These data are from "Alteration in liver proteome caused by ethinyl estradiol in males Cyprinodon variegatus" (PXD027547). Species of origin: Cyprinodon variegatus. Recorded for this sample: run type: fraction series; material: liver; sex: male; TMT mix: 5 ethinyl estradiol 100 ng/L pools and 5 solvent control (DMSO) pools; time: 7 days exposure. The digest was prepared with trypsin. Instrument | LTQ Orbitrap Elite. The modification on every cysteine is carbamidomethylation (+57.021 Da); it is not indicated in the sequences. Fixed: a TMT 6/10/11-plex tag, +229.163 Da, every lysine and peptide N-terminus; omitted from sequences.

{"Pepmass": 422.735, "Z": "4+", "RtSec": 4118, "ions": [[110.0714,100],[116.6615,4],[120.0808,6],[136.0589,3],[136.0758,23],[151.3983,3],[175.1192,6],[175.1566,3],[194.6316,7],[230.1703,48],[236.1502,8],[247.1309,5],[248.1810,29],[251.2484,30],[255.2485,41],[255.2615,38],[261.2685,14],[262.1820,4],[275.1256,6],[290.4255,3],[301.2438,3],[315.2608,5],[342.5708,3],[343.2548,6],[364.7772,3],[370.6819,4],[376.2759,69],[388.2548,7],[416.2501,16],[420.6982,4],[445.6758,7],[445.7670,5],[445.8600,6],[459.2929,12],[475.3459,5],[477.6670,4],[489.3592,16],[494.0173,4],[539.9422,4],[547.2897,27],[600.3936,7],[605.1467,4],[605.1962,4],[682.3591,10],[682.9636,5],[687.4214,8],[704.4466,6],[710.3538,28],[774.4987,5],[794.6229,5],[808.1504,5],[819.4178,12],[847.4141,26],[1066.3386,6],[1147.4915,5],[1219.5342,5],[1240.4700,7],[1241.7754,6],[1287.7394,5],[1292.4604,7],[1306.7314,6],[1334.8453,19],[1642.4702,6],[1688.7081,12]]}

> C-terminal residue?
Lysine (K).

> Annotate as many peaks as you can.
  376.28 y1 +K
  489.36 y2 +L
  704.45 y4 +SQ
  416.25 b1 +W
  547.29 b2 +M
  710.35 b3 +Y
  847.41 b4 +H
  600.39 y3-NH3
  687.42 y4-NH3
  388.25 a1
  682.36 a3
  819.42 a4
  247.13 HH-CO internal
  275.13 HH internal
  110.07 imm. H
  136.08 imm. Y
  230.17 cleaved tag

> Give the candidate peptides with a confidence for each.
1. WMYHHSQLK [high, 99%]